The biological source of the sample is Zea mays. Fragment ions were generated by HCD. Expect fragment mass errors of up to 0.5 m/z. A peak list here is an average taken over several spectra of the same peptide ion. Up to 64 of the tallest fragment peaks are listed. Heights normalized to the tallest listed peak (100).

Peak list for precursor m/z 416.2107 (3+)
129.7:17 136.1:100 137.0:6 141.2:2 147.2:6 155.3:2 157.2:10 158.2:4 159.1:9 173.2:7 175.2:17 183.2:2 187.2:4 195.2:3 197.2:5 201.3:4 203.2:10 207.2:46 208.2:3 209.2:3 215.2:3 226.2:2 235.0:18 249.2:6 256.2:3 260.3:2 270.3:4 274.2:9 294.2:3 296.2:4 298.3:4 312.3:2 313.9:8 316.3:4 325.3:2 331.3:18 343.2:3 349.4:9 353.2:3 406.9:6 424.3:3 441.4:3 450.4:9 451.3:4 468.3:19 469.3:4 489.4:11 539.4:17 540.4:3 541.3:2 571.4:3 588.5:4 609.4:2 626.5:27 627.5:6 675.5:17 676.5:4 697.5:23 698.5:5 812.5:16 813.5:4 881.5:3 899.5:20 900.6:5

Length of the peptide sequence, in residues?
A total of 12 residues.

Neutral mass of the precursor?
Multiplying (m/z − 1.00728) by 3 gives a neutral mass of 1245.610 Da.

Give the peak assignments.
136.1 (Y immonium) | 157.2 (y1-H2O) | 175.2 (y1) | 207.2 (a2) | 235.0 (y4++) | 270.3 (y5++) | 274.2 (y2) | 313.9 (y6++) | 331.3 (y3) | 349.4 (y7++) | 406.9 (y8++) | 450.4 (y9++ or y4-H2O) | 468.3 (y4) | 469.3 (y4 iso1) | 539.4 (y5) | 540.4 (y5 iso1) | 588.5 (y11++) | 626.5 (y6) | 627.5 (y6 iso1) | 697.5 (y7) | 698.5 (y7 iso1) | 812.5 (y8) | 813.5 (y8 iso1) | 899.5 (y9) | 900.6 (y9 iso1)

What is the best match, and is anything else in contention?
AYLSDASAHGVR, 99%

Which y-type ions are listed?
y1, y2, y3, y4, y5, y6, y7, y8, y9 and y11.